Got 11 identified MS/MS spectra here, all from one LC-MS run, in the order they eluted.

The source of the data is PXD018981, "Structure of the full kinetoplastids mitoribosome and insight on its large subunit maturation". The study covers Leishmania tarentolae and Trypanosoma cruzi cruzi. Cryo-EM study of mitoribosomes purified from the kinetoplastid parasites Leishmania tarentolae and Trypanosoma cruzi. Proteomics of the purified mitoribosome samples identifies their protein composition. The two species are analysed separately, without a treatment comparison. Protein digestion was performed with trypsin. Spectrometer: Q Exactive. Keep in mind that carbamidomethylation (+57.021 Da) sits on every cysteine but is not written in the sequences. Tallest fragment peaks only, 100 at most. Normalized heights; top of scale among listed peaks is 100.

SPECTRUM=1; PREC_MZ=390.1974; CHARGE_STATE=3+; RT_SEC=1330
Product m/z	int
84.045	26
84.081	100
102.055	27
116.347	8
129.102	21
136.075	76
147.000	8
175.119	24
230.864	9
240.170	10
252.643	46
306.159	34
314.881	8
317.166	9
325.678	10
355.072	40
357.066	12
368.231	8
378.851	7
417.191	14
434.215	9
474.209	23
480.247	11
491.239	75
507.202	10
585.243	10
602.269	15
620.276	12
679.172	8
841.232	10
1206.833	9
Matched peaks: 175.119 is y1, 306.159 is y2, 434.215 is y3, 491.239 is y4, 620.276 is y5, 129.102 is b2++, 417.191 is y3-NH3, 474.209 is y4-NH3, 602.269 is y5-H2O, 240.170 is b2-NH3, 368.231 is b3-H2O, 84.045 is E-H2O immonium, 84.081 is K-NH3 immonium, 102.055 is E immonium, 136.075 is Y immonium
Putative IDs:
  KKEYEGQMR [99%]

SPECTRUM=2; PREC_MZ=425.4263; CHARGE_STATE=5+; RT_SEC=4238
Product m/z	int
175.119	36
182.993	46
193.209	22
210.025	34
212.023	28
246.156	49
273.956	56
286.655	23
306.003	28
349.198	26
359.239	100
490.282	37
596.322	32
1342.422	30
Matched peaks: 175.119 is y1, 246.156 is y2, 359.239 is y3, 490.282 is y4, 596.322 is b11++
Putative IDs:
  GKLDKAHALQEQQDAMIAR [90%]

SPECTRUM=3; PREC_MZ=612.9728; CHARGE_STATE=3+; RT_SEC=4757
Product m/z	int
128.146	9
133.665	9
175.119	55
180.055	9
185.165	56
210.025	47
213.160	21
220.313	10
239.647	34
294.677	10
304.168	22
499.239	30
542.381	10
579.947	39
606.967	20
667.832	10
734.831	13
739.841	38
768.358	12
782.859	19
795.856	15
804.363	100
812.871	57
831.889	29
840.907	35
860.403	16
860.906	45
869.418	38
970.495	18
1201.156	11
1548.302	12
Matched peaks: 175.119 is y1, 239.647 is y3++, 304.168 is y4++, 499.239 is y12+++, 812.871 is y13++, 869.418 is y14++, 579.947 is y14+++, 213.160 is b2, 970.495 is b9, 831.889 is b14++, 739.841 is y12-NH3++, 804.363 is y13-NH3++, 860.403 is y14-H2O++, 860.906 is y14-NH3++, 185.165 is a2, 606.967 is prec-H2O+++
Putative IDs:
  VLENERSAAMEEFRR [90%]

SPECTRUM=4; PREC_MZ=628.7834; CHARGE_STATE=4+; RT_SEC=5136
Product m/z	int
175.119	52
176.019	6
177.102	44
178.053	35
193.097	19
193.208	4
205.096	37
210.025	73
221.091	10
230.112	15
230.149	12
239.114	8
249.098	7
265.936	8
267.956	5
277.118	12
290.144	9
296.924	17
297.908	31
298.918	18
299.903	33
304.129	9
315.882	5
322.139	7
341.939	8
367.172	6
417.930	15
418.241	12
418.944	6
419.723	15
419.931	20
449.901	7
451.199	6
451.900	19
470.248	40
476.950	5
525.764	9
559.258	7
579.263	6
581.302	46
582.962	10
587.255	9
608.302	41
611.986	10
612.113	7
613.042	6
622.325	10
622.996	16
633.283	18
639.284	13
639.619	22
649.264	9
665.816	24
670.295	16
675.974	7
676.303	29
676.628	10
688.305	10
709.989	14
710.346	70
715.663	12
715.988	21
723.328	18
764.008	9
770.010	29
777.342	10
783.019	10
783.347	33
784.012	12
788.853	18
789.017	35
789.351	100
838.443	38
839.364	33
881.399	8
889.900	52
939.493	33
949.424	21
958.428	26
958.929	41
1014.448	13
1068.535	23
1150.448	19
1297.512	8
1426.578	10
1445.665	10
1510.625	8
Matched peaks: 175.119 is y1, 290.144 is y2, 418.241 is y3, 581.302 is y4, 710.346 is y5, 838.443 is y6, 419.723 is y6++, 939.493 is y7, 470.248 is y7++, 1068.535 is y8, 608.302 is y9++, 665.816 is y10++, 1445.665 is y11, 723.328 is y11++, 788.853 is y12++, 839.364 is y13++, 889.900 is y14++, 958.428 is y15++, 639.284 is y15+++, 715.663 is y17+++, 770.010 is y18+++, 789.017 is y19+++, 205.096 is b2, 1297.512 is b11, 649.264 is b11++, 525.764 is y8-H2O++, 881.399 is y14-NH3++, 949.424 is y15-H2O++, 451.199 is b4-H2O, 579.263 is b5-H2O, 1426.578 is b12-H2O, 177.102 is a2, 193.097 is internal-GY-CO, 221.091 is internal-GY, 230.112 is internal-TQ, 230.149 is internal-TK, 239.114 is internal-HT, 277.118 is internal-FE, 304.129 is internal-GYT-H2O, 322.139 is internal-GYT, 367.172 is internal-TQH, 639.619 is y15+++ iso1, 958.929 is y15++ iso1
Putative IDs:
  FGYTQHTTMDDFETKEYKDR [99%]

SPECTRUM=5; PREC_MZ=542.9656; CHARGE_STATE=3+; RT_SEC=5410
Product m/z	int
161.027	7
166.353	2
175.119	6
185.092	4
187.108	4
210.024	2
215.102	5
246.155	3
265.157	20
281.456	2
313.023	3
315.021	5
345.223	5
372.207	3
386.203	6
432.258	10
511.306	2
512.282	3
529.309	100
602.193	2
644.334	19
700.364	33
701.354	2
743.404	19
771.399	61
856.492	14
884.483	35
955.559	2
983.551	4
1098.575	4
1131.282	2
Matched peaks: 175.119 is y1, 246.155 is y2, 345.223 is y3, 432.258 is y4, 529.309 is y5, 265.157 is y5++, 644.334 is y6, 743.404 is y7, 372.207 is y7++, 856.492 is y8, 700.364 is b6, 771.399 is b7, 386.203 is b7++, 884.483 is b8, 983.551 is b9, 1098.575 is b10, 511.306 is y5-H2O, 512.282 is y5-NH3, 955.559 is a9, 185.092 is internal-PS, 187.108 is internal-SV, 215.102 is internal-VD
Putative IDs:
  SIRVEDAIVDPSVAR [99%]

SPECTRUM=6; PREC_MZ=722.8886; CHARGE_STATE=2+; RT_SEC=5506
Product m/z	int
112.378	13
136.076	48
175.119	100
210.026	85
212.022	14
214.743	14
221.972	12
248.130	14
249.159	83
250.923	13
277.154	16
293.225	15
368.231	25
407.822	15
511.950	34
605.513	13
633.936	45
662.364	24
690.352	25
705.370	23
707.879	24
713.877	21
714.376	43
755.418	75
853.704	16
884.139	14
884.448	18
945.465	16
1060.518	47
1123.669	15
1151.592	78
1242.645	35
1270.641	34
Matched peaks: 175.119 is y1, 755.418 is y6, 277.154 is b2, 690.352 is b6, 1060.518 is b9, 1270.641 is b11, 368.231 is y3-NH3, 1151.592 is y10-NH3, 249.159 is a2, 662.364 is a6, 713.877 is prec-H2O++, 714.376 is prec-NH3++, 136.076 is Y immonium
Putative IDs:
  YIGAREPWSPIR [90%]

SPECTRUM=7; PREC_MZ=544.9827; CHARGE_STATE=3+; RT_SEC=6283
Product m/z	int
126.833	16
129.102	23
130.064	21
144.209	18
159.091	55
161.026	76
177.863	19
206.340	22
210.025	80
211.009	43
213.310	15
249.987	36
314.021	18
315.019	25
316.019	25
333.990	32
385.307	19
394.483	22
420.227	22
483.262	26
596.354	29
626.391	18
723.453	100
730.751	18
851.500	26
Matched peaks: 626.391 is y6, 723.453 is y7, 851.500 is y9, 483.262 is b4, 596.354 is b5, 420.227 is b7++, 159.091 is W immonium
Putative IDs:
  RTPQLWGAPGAPIIR [90%]

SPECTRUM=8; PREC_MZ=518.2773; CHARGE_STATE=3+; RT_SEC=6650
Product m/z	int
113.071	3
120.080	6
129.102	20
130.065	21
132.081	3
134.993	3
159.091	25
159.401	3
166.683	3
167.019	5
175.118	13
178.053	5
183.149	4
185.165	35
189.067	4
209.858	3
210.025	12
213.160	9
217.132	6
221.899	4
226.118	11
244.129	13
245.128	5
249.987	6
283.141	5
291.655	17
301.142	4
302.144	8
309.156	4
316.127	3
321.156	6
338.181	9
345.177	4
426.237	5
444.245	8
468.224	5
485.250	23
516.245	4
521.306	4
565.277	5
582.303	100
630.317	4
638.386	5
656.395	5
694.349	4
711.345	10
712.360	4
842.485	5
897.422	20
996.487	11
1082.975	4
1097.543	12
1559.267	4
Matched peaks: 175.118 is y1, 338.181 is y2, 485.250 is y3, 582.303 is y4, 291.655 is y4++, 711.345 is y5, 897.422 is y6, 996.487 is y7, 1097.543 is y8, 213.160 is b2, 656.395 is b6, 842.485 is b7, 321.156 is y2-NH3, 468.224 is y3-NH3, 565.277 is y4-NH3, 283.141 is y4-NH3++, 638.386 is b6-H2O, 185.165 is a2, 217.132 is internal-PF-CO, 244.129 is internal-DK, 245.128 is internal-PF, 316.127 is internal-WE, 345.177 is internal-DKT, 444.245 is internal-VDKT, 516.245 is internal-TVWE, 120.080 is F immonium, 159.091 is W immonium
Putative IDs:
  LVDKTVWEPFYR [99%]

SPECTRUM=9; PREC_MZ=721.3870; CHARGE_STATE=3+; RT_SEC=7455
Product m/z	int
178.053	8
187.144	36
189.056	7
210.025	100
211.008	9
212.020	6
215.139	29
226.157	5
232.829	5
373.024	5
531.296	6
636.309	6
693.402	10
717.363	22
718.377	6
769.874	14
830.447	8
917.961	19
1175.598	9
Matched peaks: 531.296 is y4, 717.363 is y5, 830.447 is y6, 1175.598 is y9, 769.874 is y12++, 917.961 is y15++, 215.139 is b2, 187.144 is a2, 226.157 is internal-PK
Putative IDs:
  TLLPKAPHEMDVIWLNER [90%]

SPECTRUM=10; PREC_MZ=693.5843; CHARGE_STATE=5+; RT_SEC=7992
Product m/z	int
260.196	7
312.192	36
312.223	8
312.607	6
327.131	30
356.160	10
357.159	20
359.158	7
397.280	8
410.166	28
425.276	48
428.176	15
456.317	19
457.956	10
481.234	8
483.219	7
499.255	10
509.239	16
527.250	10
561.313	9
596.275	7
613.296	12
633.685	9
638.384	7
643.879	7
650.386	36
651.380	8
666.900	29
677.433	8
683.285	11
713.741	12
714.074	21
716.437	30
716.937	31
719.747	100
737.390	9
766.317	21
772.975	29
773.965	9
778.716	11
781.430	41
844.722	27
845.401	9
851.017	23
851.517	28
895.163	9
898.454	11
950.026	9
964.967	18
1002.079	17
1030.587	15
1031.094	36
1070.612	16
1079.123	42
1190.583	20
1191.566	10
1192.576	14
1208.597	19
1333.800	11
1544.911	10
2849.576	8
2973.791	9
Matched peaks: 260.196 is y2, 456.317 is y4, 638.384 is y10++, 666.900 is y11++, 716.437 is y12++, 772.975 is y13++, 851.017 is y15++, 1002.079 is y18++, 1030.587 is y19++, 1079.123 is y20++, 719.747 is y20+++, 895.163 is y26+++, 312.192 is b3, 425.276 is b4, 650.386 is b6, 781.430 is b7, 1208.597 is b12, 1070.612 is y20-NH3++, 1190.583 is b12-H2O, 1191.566 is b12-NH3, 397.280 is a4, 327.131 is internal-PGGD, 357.159 is internal-PQM, 428.176 is internal-PGGDT, 527.250 is internal-PGGDTV, 716.937 is y12++ iso1, 851.517 is y15++ iso1, 1031.094 is y19++ iso1, 1192.576 is b12-NH3 iso1
Putative IDs:
  TPIIPQMPGGDTVPGSNTGVLVGYLLHRHPVLK [90%]

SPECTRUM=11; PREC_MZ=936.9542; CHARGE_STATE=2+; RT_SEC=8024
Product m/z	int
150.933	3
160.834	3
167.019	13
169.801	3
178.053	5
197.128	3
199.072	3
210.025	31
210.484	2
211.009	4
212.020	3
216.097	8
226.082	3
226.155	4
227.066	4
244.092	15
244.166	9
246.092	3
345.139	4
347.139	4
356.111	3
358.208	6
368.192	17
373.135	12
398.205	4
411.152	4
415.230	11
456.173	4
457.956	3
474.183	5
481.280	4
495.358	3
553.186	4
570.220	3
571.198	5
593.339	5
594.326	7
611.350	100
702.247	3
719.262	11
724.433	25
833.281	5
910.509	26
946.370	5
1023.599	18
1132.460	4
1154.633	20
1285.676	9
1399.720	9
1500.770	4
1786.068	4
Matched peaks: 244.166 is y2, 358.208 is y3, 415.230 is y4, 611.350 is y6, 724.433 is y7, 910.509 is y8, 1023.599 is y9, 1154.633 is y10, 1285.676 is y11, 1399.720 is y12, 1500.770 is y13, 244.092 is b2, 373.135 is b3, 474.183 is b4, 719.262 is b6, 226.155 is y2-H2O, 398.205 is y4-NH3, 594.326 is y6-NH3, 226.082 is b2-H2O, 227.066 is b2-NH3, 356.111 is b3-NH3, 456.173 is b4-H2O, 570.220 is b5-H2O, 571.198 is b5-NH3, 702.247 is b6-NH3, 833.281 is b7-NH3, 946.370 is b8-NH3, 216.097 is a2, 345.139 is a3, 197.128 is internal-PV, 246.092 is internal-NM, 347.139 is internal-TNM, 368.192 is internal-PVGN
Putative IDs:
  NEETNMMLWIPVGNPK [99%]